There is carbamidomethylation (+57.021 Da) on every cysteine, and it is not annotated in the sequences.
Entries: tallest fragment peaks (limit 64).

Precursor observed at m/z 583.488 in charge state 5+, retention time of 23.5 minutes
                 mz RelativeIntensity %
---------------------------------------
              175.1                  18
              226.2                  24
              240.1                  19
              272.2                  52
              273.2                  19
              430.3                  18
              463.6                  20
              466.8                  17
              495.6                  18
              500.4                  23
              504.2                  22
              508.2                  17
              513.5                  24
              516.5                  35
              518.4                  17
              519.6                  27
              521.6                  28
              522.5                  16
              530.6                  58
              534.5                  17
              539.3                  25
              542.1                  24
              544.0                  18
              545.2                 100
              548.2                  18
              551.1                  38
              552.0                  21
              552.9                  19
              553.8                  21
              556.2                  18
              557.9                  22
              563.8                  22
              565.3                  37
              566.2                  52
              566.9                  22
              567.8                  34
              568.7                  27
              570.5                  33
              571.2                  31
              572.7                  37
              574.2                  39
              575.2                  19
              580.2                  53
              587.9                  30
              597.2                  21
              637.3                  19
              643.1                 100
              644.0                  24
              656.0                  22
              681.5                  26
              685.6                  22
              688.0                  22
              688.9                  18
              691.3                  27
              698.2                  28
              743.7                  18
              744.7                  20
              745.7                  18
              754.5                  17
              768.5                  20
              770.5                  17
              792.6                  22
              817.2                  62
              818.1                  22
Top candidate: M(ox)PGGPKPGGGPGM(ox)GAPGGHPKPPHRGGGEPR (probable)
Modified residues: oxidation on M1 and oxidation on M13; Explained intensity: 31%; Bond coverage: 9 of 30; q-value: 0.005; From protein: Splicing factor, proline- and glutamine-rich (Sfpq, Q8VIJ6); Residues: 204-234; Organism: Mus musculus; Measured neutral mass: 2912.404 Da; Residues the ladder does not order: M1-P7, G8-M13, G14-A15, G17-H19, P20-K21, P22-R25, G26-E29
Annotation: 643.1 = y12++ | 545.2 = y16+++ | 817.2 = y16++ | 530.6 = y10++ | 580.2 = p-H2O^5 | 272.2 = y2 | 572.7 = y6 | 587.9 = y18+++ | 681.5 = b7 | 768.5 = y15++ | 175.1 = y1

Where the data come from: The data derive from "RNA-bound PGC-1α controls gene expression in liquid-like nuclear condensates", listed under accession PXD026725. The sample was taken from Mus musculus. The study asks how the C-terminal domain of the transcriptional coactivator PGC-1α binds RNA and assembles protein complexes in muscle cells. Recombinant His-tagged PGC-1α CTD was used to pull down interacting proteins from C2C12 myotube nuclear extracts, with or without RNase treatment, against no-bait controls; TMT proteomics was also performed. The sample was digested using trypsin. Low-resolution MS/MS; allow 0.5 m/z on fragment masses.